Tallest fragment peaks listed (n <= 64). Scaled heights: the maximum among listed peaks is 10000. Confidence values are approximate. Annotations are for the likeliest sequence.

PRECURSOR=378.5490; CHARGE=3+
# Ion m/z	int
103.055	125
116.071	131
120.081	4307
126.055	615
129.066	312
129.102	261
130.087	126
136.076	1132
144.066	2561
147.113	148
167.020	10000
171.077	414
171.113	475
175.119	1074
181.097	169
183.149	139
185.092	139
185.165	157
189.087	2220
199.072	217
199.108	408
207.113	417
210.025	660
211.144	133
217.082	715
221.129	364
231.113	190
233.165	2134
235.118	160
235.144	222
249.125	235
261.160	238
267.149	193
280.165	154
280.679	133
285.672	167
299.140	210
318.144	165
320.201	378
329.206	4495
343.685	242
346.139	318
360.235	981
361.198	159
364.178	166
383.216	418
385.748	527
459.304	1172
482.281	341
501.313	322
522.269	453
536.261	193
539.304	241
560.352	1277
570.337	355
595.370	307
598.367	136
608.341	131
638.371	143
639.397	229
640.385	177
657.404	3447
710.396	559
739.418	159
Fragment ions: 175.119 [y1]; 360.235 [y3]; 459.304 [y4]; 560.352 [y5]; 280.679 [y5^2]; 657.404 [y6]; 329.206 [y6^2]; 385.748 [y7^2]; 217.082 [b2]; 639.397 [y6-H2O]; 320.201 [y6-H2O^2]; 199.072 [b2-H2O]; 346.139 [b3-H2O]; 189.087 [a2]; 171.113 [internal-PT-CO]; 181.097 [internal-PT-H2O]; 183.149 [internal-IP-CO]; 199.108 [internal-PT]; 211.144 [internal-IP]; 221.129 [internal-TF-CO]; 231.113 [internal-TF-H2O]; 233.165 [internal-FI-CO]; 249.125 [internal-TF]; 261.160 [internal-FI]; 120.081 [immonium F]
Leading candidate: DTFIPTVGKR 99%
Molecular formula: C51H84N14O15 | Protein match: Malate dehydrogenase 1 (mdh1, Q2T7J2) | Position in protein: 218-227

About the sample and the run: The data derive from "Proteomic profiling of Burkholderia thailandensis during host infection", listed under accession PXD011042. Species listed for the study: Homo sapiens and Burkholderia thailandensis. Sample details: extract: total lysate (input); fraction: gel band 9. Peptides were generated by digestion with trypsin. Mass spectrometer used: Q Exactive.